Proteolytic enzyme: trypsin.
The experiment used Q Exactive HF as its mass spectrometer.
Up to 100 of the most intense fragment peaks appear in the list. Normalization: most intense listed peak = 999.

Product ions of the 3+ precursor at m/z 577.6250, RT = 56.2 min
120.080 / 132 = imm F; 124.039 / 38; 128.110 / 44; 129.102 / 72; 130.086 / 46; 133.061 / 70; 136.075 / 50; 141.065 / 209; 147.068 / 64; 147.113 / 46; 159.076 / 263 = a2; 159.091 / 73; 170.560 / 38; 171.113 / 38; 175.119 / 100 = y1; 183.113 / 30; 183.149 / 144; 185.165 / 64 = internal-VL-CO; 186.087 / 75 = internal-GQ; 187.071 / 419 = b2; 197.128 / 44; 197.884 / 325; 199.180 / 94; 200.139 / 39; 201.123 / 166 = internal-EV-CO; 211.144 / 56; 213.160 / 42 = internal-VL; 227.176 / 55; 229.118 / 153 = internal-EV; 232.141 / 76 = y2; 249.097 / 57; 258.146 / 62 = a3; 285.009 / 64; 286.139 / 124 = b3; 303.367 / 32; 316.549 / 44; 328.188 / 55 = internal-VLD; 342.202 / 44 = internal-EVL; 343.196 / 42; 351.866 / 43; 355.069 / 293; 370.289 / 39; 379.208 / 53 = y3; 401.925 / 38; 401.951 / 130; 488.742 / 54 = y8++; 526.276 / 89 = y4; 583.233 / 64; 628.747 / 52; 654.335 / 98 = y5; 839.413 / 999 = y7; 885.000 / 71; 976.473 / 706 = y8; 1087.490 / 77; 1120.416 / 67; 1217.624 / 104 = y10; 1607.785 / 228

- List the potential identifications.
  GEVLDLQHGQQFFGR (very strong, 99%)